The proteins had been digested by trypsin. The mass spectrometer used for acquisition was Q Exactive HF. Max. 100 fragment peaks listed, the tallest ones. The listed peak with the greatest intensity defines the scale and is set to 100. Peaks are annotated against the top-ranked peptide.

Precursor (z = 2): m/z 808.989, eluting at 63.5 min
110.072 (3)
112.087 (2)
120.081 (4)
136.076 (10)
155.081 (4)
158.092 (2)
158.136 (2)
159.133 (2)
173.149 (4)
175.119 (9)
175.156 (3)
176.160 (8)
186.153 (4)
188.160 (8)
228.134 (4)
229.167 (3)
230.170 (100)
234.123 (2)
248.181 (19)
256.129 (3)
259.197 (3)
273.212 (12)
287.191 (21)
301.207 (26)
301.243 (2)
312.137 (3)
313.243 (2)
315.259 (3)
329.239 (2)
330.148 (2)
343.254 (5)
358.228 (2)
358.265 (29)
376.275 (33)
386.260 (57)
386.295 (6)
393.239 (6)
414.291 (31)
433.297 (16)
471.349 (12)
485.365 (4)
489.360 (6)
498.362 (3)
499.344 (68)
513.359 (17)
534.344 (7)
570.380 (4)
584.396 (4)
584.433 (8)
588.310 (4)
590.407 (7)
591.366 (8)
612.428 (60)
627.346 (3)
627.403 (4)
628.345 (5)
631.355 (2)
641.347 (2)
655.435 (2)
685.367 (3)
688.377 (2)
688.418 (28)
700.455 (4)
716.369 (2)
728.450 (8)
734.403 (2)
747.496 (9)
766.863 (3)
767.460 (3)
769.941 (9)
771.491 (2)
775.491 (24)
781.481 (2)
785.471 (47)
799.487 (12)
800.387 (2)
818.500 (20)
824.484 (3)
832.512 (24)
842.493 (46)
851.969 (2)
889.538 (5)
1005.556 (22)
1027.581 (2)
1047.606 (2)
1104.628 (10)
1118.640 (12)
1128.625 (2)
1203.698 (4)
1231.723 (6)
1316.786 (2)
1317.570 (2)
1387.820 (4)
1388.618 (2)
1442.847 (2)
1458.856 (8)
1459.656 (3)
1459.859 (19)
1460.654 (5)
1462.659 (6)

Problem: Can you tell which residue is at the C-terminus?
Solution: Lysine, K.

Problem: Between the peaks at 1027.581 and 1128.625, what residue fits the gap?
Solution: The spacing comes out at 101.044. That corresponds to threonine (T), residue mass 101.048.

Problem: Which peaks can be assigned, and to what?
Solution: intact tag = 230.17 | a1 = 273.21 | b1 = 301.21 | internal PMT-H2O = 312.14 | internal PMT = 330.15 | y1-H2O = 358.27 | y1 = 376.28 | a2 = 386.30 | b2 = 414.29 | y2-H2O = 471.35 | a3 = 485.37 | y2 = 489.36 | b3 = 513.36 | b4 = 570.38 | y3 = 590.41 | b5 = 627.40 | a6 = 700.46 | b6 = 728.45 | a7 = 771.49 | b7-H2O = 781.48 | b7 = 799.49 | y5 = 818.50 | y6 = 889.54 | b9 = 1027.58 | y8 = 1047.61 | y9 = 1104.63 | b10 = 1128.63 | y10 = 1203.70 | y11 = 1316.79

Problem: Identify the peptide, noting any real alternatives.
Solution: [TMT6plex]-ALVGGTAPMTIK[TMT6plex] [confident, 99%]

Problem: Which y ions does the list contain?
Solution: y1, y2, y3, y5, y6, y8, y9, y10 and y11.

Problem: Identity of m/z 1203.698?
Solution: The ion at m/z 1203.698 is y10, corresponding to the last 10 residues (VGGTAPMTIK), charge 1+.

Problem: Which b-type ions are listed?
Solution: b1, b2, b3, b4, b5, b6, b7, b9 and b10.

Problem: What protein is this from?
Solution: Titin (TTN, A0A5F5PKC5), residues 4648 to 4659.